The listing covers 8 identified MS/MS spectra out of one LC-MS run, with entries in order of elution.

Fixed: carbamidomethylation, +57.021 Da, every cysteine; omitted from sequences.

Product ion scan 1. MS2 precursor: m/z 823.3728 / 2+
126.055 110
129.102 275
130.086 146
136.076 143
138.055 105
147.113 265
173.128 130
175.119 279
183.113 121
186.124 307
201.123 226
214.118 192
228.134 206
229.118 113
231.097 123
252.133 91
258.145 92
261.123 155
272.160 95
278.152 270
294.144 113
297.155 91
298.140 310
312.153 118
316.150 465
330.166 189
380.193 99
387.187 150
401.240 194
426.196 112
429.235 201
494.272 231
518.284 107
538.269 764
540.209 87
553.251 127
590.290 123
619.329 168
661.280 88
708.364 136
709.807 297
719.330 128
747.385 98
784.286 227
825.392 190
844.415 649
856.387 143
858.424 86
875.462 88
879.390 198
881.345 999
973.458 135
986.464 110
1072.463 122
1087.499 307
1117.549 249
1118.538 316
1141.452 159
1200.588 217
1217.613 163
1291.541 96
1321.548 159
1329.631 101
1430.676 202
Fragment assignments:
| m/z | ion |
|---|---|
| 147.113 | y(1)+ |
| 278.152 | y(2)+ |
| 538.269 | y(4)+ |
| 879.390 | y(7)+ |
| 1321.548 | y(11)+ |
| 661.280 | y(11)++ |
| 709.807 | y(12)++ |
| 228.134 | b(2)+ |
| 129.102 | y(1)-H2O+ |
| 130.086 | y(1)-NH3+ |
| 261.123 | y(2)-NH3+ |
| 590.290 | b(6)-NH3+ |
| 252.133 | internal PPG |
| 380.193 | internal PPGQ |
| 136.076 | imm(Y) |
Top candidate: LNPPGQCPEDPYMK
Certainty: probable
Mods: only the fixed ones
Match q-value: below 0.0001
Observed mass: 1644.731 Da
Order not fixed by the main ion series: L1-N2, P4-C7, P8-D10, P11-Y12
Likely also present: VTDLVNQQQTLEEK (2+, m/z 822.93): b(2)+ 201.123, b(3)+ 316.150, b(4)+ 429.235, y(4)+ 518.284, y(5)+ 619.329, y(6)+ 747.385, y(9)+ 1117.549

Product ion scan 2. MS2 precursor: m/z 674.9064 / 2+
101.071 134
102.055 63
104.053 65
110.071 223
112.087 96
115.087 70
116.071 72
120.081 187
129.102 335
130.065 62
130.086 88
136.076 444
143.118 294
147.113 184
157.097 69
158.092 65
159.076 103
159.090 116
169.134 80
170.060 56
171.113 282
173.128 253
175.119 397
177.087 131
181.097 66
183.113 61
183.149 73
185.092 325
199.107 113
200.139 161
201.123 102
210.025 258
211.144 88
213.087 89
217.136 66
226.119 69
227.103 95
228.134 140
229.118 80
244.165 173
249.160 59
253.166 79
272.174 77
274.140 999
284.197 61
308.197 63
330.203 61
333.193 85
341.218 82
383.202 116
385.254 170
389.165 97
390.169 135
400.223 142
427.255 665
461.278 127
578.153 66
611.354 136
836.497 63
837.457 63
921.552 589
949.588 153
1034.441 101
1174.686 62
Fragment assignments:
| m/z | ion |
|---|---|
| 175.119 | y(1)+ |
| 921.552 | y(9)+ |
| 461.278 | y(9)++ |
| 159.076 | b(2)+ |
| 836.497 | b(8)+ |
| 949.588 | b(9)+ |
| 1174.686 | b(12)+ |
| 158.092 | y(1)-NH3+ |
| 383.202 | y(4)-NH3+ |
| 244.165 | a(3)+ |
| 112.087 | imm(R-NH3) |
Top candidate: SALRPPTILPAGR
Certainty: probable
Mods: none
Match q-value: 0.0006
Protein match: Tektin 5 (TEKT5, A0AC11BWC1)
Observed mass: 1347.798 Da
Order not fixed by the main ion series: S1-A2, L3-R4, P5-I8, P10-G12

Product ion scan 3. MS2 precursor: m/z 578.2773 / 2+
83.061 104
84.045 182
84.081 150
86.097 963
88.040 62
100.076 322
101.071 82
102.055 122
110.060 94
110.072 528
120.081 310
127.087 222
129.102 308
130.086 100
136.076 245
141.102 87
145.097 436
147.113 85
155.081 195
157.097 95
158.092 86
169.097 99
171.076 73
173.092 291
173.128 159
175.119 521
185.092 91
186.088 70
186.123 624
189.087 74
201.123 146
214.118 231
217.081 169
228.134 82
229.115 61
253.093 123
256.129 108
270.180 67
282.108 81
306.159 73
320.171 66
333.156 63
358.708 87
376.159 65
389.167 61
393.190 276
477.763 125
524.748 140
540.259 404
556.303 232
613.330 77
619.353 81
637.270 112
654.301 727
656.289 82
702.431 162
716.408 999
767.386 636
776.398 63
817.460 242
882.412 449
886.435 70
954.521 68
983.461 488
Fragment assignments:
| m/z | ion |
|---|---|
| 175.119 | y(1)+ |
| 306.159 | y(2)+ |
| 393.190 | y(3)+ |
| 540.259 | y(4)+ |
| 654.301 | y(5)+ |
| 767.386 | y(6)+ |
| 882.412 | y(7)+ |
| 983.461 | y(8)+ |
| 173.092 | b(2)+ |
| 389.167 | b(4)+ |
| 158.092 | y(1)-NH3+ |
| 637.270 | y(5)-NH3+ |
| 155.081 | b(2)-H2O+ |
| 256.129 | b(3)-H2O+ |
| 145.097 | a(2)+ |
| 189.087 | internal TD-CO |
| 217.081 | internal TD |
| 228.134 | internal LN |
| 86.097 | imm(L/I) |
| 88.040 | imm(D) |
| 120.081 | imm(F) |
Top candidate: ATTDLNFSMR
Certainty: confident
Mods: none
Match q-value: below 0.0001
Observed mass: 1154.540 Da
Order not fixed by the main ion series: A1-T2

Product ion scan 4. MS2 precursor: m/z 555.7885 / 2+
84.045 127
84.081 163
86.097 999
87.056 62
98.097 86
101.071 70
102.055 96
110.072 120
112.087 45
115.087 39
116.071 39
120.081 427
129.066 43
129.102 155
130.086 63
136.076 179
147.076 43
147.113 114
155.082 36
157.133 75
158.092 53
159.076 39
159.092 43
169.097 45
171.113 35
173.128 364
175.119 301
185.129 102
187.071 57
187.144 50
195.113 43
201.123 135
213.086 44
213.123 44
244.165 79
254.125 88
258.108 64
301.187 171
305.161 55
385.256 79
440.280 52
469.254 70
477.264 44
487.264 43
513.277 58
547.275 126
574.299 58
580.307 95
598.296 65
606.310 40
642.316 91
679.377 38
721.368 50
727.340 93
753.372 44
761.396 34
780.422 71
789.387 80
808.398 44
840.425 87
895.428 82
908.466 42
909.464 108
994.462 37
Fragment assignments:
| m/z | ion |
|---|---|
| 175.119 | y(1)+ |
| 469.254 | y(3)+ |
| 598.296 | y(4)+ |
| 727.340 | y(5)+ |
| 840.425 | y(6)+ |
| 513.277 | b(4)+ |
| 642.316 | b(5)+ |
| 789.387 | b(6)+ |
| 158.092 | y(1)-NH3+ |
| 305.161 | y(2)-NH3+ |
| 254.125 | b(2)-NH3+ |
| 87.056 | a(1)+ |
| 761.396 | a(6)+ |
| 547.275 | parent-NH3++ |
| 84.045 | imm(E-H2O) |
| 86.097 | imm(L/I) |
| 102.055 | imm(E) |
| 112.087 | imm(R-NH3) |
| 120.081 | imm(F) |
Top candidate: NRIEEFFR
Certainty: confident
Mods: none
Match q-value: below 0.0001
Observed mass: 1109.562 Da
Order not fixed by the main ion series: N1-R2

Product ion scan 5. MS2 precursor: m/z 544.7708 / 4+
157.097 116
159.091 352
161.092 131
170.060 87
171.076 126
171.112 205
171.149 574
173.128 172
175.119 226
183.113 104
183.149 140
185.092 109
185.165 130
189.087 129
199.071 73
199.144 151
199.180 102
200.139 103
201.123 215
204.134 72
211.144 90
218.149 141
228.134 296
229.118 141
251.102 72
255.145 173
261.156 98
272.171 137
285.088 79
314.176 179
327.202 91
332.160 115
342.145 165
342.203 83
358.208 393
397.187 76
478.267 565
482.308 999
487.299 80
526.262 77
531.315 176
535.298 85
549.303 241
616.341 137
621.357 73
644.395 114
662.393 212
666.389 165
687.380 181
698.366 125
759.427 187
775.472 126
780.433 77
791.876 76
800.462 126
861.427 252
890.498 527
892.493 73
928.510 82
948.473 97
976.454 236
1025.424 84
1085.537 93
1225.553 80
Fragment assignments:
| m/z | ion |
|---|---|
| 175.119 | y(1)+ |
| 272.171 | y(2)+ |
| 482.308 | y(4)+ |
| 666.389 | y(6)+ |
| 780.433 | y(7)+ |
| 189.087 | b(2)+ |
| 255.145 | y(2)-NH3+ |
| 171.076 | b(2)-H2O+ |
| 161.092 | a(2)+ |
| 159.091 | imm(W) |
Top candidate: TSSPLSSFHHWENPSPLPR
Certainty: probable
Mods: none
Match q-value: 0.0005
Protein match: Serine protease 54 (PRSS54, A0AC11E1F6)
Observed mass: 2175.054 Da
Order not fixed by the main ion series: T1-S2, S3-E12, P14-S15, P16-L17
Likely also present: VVDLLAPYAK (2+, m/z 544.82): b(2)+ 199.144, y(2)+ 218.149, y(4)+ 478.267, y(5)+ 549.303, y(7)+ 775.472, y(8)+ 890.498

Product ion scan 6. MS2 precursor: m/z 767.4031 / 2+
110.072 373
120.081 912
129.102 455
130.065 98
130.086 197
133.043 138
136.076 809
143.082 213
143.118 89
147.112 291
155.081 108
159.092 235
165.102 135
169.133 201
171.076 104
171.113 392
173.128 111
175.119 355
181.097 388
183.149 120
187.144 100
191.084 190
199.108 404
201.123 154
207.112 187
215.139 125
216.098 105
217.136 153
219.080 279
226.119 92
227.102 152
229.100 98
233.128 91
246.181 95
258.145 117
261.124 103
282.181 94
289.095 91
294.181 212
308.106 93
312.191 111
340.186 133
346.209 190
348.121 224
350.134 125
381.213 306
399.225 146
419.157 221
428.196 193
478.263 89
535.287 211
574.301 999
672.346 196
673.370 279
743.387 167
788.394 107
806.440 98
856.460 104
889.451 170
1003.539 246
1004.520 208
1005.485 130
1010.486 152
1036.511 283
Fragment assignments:
| m/z | ion |
|---|---|
| 147.112 | y(1)+ |
| 346.209 | y(3)+ |
| 574.301 | y(5)+ |
| 673.370 | y(6)+ |
| 788.394 | y(7)+ |
| 889.451 | y(8)+ |
| 1036.511 | y(9)+ |
| 199.108 | b(2)+ |
| 312.191 | b(3)+ |
| 399.225 | b(4)+ |
| 129.102 | y(1)-H2O+ |
| 130.086 | y(1)-NH3+ |
| 258.145 | y(2)-NH3+ |
| 181.097 | b(2)-H2O+ |
| 294.181 | b(3)-H2O+ |
| 381.213 | b(4)-H2O+ |
| 171.113 | a(2)+ |
| 173.128 | internal LS-CO |
| 187.144 | internal TL-CO |
| 201.123 | internal LS |
| 215.139 | internal TL |
| 229.100 | internal PM |
| 428.196 | internal PMAQ |
| 120.081 | imm(F) |
Top candidate: PTLSVFTDVPMAQK
Certainty: confident
Mods: none
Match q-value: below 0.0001
Protein match: Glutamic-oxaloacetic transaminase 1 like 1 (GOT1L1, A0AC11C7X6)
Observed mass: 1532.792 Da
Order not fixed by the main ion series: P1-T2, P10-M11, A12-Q13
Likely also present: SMEAIFLAHGPSFK (2+, m/z 767.89): b(2)+ 219.080, b(3)+ 348.121, b(4)+ 419.157, y(4)+ 478.263, y(5)+ 535.287, y(6)+ 672.346, y(7)+ 743.387, y(9)+ 1003.539

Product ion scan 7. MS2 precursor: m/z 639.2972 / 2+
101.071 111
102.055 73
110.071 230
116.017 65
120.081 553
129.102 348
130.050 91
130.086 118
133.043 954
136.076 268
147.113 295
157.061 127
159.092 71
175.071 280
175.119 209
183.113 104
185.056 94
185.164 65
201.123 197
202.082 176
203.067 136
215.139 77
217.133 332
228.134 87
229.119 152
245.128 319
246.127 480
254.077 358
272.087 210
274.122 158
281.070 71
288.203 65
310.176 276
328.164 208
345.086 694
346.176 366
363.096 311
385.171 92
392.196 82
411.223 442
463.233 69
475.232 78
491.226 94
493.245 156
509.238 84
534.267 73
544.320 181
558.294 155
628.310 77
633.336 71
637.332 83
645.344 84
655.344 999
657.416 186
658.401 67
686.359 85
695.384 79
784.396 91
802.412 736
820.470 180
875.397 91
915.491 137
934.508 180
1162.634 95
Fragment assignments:
| m/z | ion |
|---|---|
| 147.113 | y(1)+ |
| 310.176 | y(2)+ |
| 411.223 | y(3)+ |
| 558.294 | y(4)+ |
| 655.344 | y(5)+ |
| 802.412 | y(6)+ |
| 915.491 | y(7)+ |
| 203.067 | b(2)+ |
| 363.096 | b(3)+ |
| 129.102 | y(1)-H2O+ |
| 130.086 | y(1)-NH3+ |
| 637.332 | y(5)-H2O+ |
| 784.396 | y(6)-H2O+ |
| 185.056 | b(2)-H2O+ |
| 345.086 | b(3)-H2O+ |
| 175.071 | a(2)+ |
| 217.133 | internal FP-CO |
| 245.128 | internal FP |
| 246.127 | internal CI-CO |
| 274.122 | internal CI |
| 328.164 | internal PFT-H2O |
| 346.176 | internal PFT |
| 392.196 | internal FPF |
| 493.245 | internal FPFT |
| 509.238 | internal PFTY |
| 120.081 | imm(F) |
| 133.043 | imm(C(cam)) |
| 136.076 | imm(Y) |
Top candidate: DSCIFPFTYK
Certainty: confident
Mods: only the fixed ones
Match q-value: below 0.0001
Observed mass: 1276.580 Da
Order not fixed by the main ion series: D1-S2

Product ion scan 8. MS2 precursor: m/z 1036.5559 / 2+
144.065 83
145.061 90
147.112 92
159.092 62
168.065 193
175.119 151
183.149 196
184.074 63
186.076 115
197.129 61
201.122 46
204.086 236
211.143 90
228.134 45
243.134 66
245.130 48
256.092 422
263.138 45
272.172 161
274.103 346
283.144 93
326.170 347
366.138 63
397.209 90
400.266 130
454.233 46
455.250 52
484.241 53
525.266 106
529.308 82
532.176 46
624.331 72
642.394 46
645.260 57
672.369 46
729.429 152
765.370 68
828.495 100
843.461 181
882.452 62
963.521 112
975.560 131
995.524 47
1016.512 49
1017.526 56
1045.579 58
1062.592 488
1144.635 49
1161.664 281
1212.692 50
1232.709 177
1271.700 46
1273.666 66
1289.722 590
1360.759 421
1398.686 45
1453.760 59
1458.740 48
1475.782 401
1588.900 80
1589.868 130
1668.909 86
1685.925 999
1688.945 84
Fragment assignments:
| m/z | ion |
|---|---|
| 175.119 | y(1)+ |
| 272.172 | y(2)+ |
| 400.266 | y(3)+ |
| 529.308 | y(4)+ |
| 642.394 | y(5)+ |
| 729.429 | y(6)+ |
| 828.495 | y(7)+ |
| 975.560 | y(8)+ |
| 1062.592 | y(9)+ |
| 1161.664 | y(10)+ |
| 1232.709 | y(11)+ |
| 1289.722 | y(12)+ |
| 1360.759 | y(13)+ |
| 1475.782 | y(14)+ |
| 1685.925 | y(16)+ |
| 843.461 | y(16)++ |
| 145.061 | b(2)+ |
| 274.103 | b(3)+ |
| 484.241 | b(5)+ |
| 1045.579 | y(9)-NH3+ |
| 1144.635 | y(10)-NH3+ |
| 1271.700 | y(12)-H2O+ |
| 672.369 | y(13)-NH3++ |
| 1668.909 | y(16)-NH3+ |
| 256.092 | b(3)-H2O+ |
| 765.370 | b(8)-H2O+ |
| 183.149 | internal LP-CO |
| 201.122 | internal SL |
| 211.143 | internal LP |
| 228.134 | internal GAV |
| 243.134 | internal EL |
| 326.170 | internal PLD |
| 397.209 | internal PLDA |
| 454.233 | internal PLDAG |
| 525.266 | internal PLDAGA |
Top candidate: GSELPLDAGAVSFVSLEKPR
Certainty: confident
Mods: none
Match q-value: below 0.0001
Observed mass: 2071.097 Da
Order not fixed by the main ion series: G1-S2

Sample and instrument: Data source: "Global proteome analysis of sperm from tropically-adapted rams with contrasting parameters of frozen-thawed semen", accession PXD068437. Species: Ovis aries. Label-free shotgun proteomics of sperm from tropically adapted hair rams classified as high or low semen freezability based on the loss of post-thaw motility. Each ram contributed two pooled sperm samples, from odd- and even-numbered collection days, each run in technical duplicate. The aim was to find proteins linked to sperm cryotolerance. Washed sperm lysed in urea buffer, acetone-precipitated, reduced with DTT, alkylated with iodoacetamide, trypsin digested, C18 desalted; nano-UHPLC C18 with 170 min gradient, Q Exactive Plus, positive-mode DDA top-20 HCD, technical duplicates. Conditions of this sample: strain: hair sheep. Protein cleavage by trypsin. For these measurements the instrument was Q Exactive Plus.